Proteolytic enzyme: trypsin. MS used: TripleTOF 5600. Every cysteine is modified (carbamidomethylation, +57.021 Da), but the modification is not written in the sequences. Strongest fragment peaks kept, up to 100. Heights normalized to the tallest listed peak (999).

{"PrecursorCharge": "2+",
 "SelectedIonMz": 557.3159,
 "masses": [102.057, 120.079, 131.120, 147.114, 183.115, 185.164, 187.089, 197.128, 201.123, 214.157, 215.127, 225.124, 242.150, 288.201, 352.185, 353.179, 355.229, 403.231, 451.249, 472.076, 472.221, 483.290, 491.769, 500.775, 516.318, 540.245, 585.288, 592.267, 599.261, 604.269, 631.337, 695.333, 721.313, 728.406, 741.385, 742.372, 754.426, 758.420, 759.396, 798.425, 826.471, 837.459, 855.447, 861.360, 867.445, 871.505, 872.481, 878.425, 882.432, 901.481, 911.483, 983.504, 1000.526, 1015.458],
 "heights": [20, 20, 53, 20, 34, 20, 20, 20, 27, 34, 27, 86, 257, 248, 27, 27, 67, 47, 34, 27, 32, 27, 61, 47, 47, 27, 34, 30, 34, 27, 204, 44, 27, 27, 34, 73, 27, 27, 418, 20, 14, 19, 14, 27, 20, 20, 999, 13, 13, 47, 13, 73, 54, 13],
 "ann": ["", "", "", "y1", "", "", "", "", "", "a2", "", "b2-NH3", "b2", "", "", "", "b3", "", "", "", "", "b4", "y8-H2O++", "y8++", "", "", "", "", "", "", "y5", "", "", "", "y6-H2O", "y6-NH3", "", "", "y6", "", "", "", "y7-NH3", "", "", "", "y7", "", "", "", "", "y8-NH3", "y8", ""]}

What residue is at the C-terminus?
Residue: lysine (K).

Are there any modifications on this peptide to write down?
No, none.

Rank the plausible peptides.
LQLQLNQEK (0.99)

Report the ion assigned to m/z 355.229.
Assignment for m/z 355.229: b3, i.e. the first 3 residues (LQL), charge 1+.